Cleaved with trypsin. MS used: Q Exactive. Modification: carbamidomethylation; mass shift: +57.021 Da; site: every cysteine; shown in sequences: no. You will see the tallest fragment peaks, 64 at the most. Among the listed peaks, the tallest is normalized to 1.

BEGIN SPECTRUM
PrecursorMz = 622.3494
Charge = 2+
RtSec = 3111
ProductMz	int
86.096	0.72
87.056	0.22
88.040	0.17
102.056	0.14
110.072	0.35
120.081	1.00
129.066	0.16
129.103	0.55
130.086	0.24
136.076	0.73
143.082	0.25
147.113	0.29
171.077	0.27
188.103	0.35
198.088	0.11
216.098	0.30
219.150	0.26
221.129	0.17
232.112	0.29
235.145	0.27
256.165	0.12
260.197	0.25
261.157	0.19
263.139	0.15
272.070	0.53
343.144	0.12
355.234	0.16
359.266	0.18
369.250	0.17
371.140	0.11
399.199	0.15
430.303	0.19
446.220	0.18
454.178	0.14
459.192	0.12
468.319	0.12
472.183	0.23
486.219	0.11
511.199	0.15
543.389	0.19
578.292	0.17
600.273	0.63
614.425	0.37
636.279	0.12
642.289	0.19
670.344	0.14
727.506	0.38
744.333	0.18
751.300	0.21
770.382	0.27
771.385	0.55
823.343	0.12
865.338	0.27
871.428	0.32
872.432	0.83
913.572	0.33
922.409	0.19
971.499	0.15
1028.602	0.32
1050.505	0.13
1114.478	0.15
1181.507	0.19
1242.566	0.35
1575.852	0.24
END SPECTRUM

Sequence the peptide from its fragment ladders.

The 2+ precursor at m/z 622.3494 corresponds to a neutral mass of 1242.684 Da.

y series, C-terminal residue first, counted from water plus a proton (19.018):
y1 147.113: +128.095 = K
y2 260.197: +113.084 = L/I
y3 359.266: +99.069 = V
y4 430.303: +71.037 = A
y5 543.389: +113.086 = L/I
y6 614.425: +71.036 = A
y7 727.506: +113.081 = L/I
y 913.572: +186.066 = possibly W, or A + D, or E + G (order not shown)
y 1028.602: +115.030 = D
From the final y ion to the whole peptide (MH+): 215.09 = possibly N + T, or Q + S (order not shown)

Sequence with mass gaps: <215.09>D<186.066>LALAVLK. Read L as L or I.

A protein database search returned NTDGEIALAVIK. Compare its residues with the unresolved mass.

Gap 215.09 -> NT (215.091)
Gap 186.066 -> GE (186.064)
The peptide's calculated mass is 1242.682 Da.

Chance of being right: 0.99
Peak annotations: {"86.096": "immonium L/I", "87.056": "a1", "88.040": "immonium D", "102.056": "immonium E", "129.103": "y1-H2O", "130.086": "y1-NH3", "147.113": "y1", "188.103": "a2", "198.088": "b2-H2O", "216.098": "b2", "256.165": "int ALA", "260.197": "y2", "355.234": "int ALAV", "359.266": "y3", "369.250": "int IALA", "430.303": "y4", "543.389": "y5", "614.425": "y6", "727.506": "y7", "913.572": "y9", "1028.602": "y10"}